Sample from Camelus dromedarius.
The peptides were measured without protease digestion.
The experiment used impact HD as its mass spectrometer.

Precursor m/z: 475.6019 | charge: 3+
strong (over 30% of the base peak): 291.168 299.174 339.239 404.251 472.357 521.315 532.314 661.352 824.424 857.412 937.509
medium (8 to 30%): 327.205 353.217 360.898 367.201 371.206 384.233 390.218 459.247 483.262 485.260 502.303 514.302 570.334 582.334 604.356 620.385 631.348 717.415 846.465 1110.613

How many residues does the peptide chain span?
It has 12 residues.

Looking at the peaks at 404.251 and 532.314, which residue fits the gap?
Taking the difference yields 128.063, in agreement with glutamine (Q), residue mass 128.059.

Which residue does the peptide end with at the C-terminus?
Lysine, K.

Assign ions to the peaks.
291.168 → y_3
404.251 → y_4
532.314 → y_5
661.352 → y_6
824.424 → y_7
937.509 → y_8
514.302 → y_5-H2O
339.239 → internal-PKL
502.303 → internal-PKLY
631.348 → internal-PKLYE

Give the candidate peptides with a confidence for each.
YVPKLYEQLSGK (confidence 99%)